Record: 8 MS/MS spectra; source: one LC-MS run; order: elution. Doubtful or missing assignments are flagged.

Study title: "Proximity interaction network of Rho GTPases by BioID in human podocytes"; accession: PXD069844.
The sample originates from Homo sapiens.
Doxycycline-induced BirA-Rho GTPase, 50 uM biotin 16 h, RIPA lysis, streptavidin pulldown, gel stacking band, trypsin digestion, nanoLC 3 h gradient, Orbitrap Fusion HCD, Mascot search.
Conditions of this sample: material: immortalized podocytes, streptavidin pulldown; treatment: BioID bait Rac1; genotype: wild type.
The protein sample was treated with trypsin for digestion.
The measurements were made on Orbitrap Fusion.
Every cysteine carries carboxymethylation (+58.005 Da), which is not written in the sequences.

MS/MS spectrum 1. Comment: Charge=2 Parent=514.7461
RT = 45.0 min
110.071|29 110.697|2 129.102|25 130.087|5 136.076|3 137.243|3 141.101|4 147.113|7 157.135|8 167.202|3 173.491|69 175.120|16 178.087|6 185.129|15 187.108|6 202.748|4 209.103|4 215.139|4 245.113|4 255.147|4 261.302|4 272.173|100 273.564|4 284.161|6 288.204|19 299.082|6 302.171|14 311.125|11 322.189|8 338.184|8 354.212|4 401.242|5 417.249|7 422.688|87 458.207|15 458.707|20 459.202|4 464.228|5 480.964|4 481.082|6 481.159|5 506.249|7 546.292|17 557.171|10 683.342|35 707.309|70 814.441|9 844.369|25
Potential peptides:
* LAHCEELR (almost certain)
Cleavages seen: 7 of 7 | Precursor neutral mass: 1027.478 Da
Assignments:
imm(H) 110.071
a2 157.135
y1 175.120
b2 185.129
int AH 209.103
y2 288.204
int HC 299.082
b3 322.189
y3 417.249
y6++ 422.688
y7++ 458.207
y4 546.292
int HCEE 557.171
y5 707.309
y6 844.369

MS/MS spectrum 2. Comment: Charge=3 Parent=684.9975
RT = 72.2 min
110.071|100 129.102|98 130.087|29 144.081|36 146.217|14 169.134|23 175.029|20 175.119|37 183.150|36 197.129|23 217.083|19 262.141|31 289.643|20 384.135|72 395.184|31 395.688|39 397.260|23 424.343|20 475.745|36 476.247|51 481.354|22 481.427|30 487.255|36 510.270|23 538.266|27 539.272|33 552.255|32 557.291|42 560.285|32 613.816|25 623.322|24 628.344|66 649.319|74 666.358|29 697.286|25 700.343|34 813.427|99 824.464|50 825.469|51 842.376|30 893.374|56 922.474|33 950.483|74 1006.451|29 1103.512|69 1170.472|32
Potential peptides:
* RNDNSILHPLGTCSPQDK (highly likely)
Cleavages seen: 7 of 17 | Precursor neutral mass: 2051.971 Da
Assignments:
imm(H) 110.071
y1-H2O 129.102
y1-NH3 130.087
y2 262.141
b8++ 475.745
y4 487.255
y10++ 552.255
b6 700.343
b7 813.427
y8 893.374
b8 950.483
y9 1006.451
y10 1103.512

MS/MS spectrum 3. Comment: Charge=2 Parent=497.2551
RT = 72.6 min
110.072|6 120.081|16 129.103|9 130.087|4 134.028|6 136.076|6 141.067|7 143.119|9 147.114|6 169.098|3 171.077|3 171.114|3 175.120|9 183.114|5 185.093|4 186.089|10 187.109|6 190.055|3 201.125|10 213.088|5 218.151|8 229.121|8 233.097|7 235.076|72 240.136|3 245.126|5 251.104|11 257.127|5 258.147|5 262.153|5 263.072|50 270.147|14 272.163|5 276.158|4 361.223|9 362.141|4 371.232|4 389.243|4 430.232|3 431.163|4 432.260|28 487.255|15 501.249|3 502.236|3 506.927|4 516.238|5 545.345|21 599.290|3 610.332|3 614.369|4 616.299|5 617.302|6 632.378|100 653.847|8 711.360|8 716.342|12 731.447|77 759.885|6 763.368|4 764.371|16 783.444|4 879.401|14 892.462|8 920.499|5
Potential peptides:
* TCVSLAVSR (almost certain)
Cleavages seen: 8 of 8 | Precursor neutral mass: 992.496 Da
Assignments:
int AV-CO 143.119
int VS-H2O 169.098
int AV 171.114
y1 175.120
int SL-H2O 183.114
int VS 187.109
int SL 201.125
a2 235.076
int AVS-H2O 240.136
y2-NH3 245.126
int AVS 258.147
y2 262.153
b2 263.072
int SLA 272.163
y3 361.223
b3 362.141
int VSLA 371.232
b4-H2O 431.163
y4 432.260
y5 545.345
y6-H2O 614.369
y6 632.378
y7 731.447
y8 892.462
Likely co-fragmented peptide: GGAAVDPDSGLEHSAHVLEK (4+), giving y1 147.114, b3 186.089, b4 257.127, y2 276.158, y3 389.243, y7 783.444, y8 920.499

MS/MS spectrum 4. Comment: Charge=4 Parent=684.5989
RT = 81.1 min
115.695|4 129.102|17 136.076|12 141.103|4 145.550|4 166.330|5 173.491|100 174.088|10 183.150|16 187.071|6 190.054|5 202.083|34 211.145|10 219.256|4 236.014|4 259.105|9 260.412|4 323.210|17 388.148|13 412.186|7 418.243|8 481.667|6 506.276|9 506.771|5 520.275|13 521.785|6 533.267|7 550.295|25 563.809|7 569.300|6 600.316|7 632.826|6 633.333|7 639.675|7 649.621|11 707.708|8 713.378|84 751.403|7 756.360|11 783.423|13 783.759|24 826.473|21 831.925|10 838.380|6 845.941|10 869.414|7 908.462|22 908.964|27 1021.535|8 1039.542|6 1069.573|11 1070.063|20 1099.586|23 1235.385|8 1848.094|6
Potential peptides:
* NSGEPLPPKPGPGSPSHPGALDLDGVSR (highly likely)
Cleavages seen: 8 of 27 | Precursor neutral mass: 2734.366 Da
Assignments:
a2 174.088
b2 202.083
b3 259.105
int PPK 323.210
b4 388.148
y4 418.243
y5 533.267
y11++ 550.295
y22+++ 713.378
y24+++ 783.423
y24+++ iso1 783.759
y19++ 908.462
y19++ iso1 908.964
y22++ 1069.573
y11 1099.586

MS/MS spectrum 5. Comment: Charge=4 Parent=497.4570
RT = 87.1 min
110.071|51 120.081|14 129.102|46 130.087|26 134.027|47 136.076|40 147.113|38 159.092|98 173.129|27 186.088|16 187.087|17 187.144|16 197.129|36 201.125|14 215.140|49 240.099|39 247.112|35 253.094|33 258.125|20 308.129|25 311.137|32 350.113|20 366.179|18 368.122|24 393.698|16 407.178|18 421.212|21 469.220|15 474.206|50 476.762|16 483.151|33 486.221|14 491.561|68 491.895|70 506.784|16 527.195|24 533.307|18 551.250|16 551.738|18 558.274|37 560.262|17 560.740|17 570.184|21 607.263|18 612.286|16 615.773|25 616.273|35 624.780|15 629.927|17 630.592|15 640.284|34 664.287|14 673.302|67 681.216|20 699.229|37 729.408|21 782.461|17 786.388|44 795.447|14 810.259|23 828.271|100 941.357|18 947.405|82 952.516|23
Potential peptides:
* VDDHDSEEICLDHLCK (almost certain)
Cleavages seen: 8 of 15 | Precursor neutral mass: 1985.799 Da
Assignments:
imm(H) 110.071
y1-H2O 129.102
y1-NH3 130.087
y1 147.113
y2 308.129
int LDH 366.179
int DDH 368.122
y6++ 393.698
y3 421.212
y7++ 474.206
int DDHD 483.151
int CLDH 527.195
y4 558.274
y15+++ 629.927
y5 673.302
y6 786.388
y7 947.405

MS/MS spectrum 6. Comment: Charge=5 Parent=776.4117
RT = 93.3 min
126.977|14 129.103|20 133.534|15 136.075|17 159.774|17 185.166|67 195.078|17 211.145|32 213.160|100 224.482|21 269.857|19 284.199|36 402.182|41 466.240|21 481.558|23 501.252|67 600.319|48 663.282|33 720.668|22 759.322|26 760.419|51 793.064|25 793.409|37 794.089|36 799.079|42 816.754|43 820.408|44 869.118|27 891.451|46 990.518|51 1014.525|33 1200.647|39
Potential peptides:
* VLAPGASHPGEEEGARLPEGKPVQVATPIVASSEAVAEK (about even)
Precursor neutral mass: 3877.022 Da
Assignments:
y1-H2O 129.103
a2 185.166
b2 213.160
b3 284.199
y8 820.408
y9 891.451
y10 990.518
y12 1200.647

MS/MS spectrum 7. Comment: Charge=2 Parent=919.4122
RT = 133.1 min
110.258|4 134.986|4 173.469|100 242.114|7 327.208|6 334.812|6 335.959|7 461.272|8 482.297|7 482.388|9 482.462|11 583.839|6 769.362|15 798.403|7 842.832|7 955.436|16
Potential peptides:
* [Acetyl]-AGAGGGNDIQWCFSQVK (highly likely)
Cleavages seen: 4 of 16 | Precursor neutral mass: 1836.810 Da
Assignments:
b3 242.114
y4 461.272
y6 769.362
y7 955.436

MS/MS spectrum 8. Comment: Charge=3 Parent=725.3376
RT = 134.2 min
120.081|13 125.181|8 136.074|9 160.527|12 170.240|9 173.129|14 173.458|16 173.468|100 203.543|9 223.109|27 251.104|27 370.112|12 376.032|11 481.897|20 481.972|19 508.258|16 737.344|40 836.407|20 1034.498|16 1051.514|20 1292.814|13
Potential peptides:
* SYIATQGCLQNTVNDFWR (highly likely)
Cleavages seen: 5 of 17 | Precursor neutral mass: 2172.991 Da
Assignments:
imm(F) 120.081
imm(Y) 136.074
a2 223.109
b2 251.104
y3 508.258
y5 737.344
y6 836.407
y8 1051.514